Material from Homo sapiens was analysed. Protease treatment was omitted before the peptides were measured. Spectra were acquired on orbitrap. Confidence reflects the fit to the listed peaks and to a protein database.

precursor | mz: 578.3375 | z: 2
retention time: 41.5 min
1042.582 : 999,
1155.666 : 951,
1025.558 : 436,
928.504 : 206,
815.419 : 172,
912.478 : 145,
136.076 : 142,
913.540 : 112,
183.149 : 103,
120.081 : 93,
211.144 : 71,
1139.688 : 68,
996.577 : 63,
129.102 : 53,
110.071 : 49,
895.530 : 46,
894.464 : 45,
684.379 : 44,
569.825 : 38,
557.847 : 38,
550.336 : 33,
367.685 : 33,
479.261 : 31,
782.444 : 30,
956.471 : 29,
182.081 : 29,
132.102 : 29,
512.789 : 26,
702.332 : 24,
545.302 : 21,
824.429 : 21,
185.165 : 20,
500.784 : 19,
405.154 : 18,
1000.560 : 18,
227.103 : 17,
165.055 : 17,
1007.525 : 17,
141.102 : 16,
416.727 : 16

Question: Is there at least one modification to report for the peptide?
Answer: No reportable modification.

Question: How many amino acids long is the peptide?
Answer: Its length is 9 residues.

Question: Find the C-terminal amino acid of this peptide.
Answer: Leucine or isoleucine, L/I.

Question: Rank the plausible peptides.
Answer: IPLMRQREL, 99%

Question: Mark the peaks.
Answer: 132.102 [y1]; 183.149 [a2]; 211.144 [b2]; 416.727 [y6^2+]; 512.789 [b8^2+]; 545.302 [y4]; 569.825 [parent-17^2+]; 684.379 [y5-17]; 782.444 [int PLMRQR]; 815.419 [y6-17]; 895.530 [b7]; 928.504 [y7-17]; 1025.558 [y8-17]; 1042.582 [y8]; 1155.666 [parent]

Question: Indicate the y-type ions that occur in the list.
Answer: y1, y4, y6 and y8.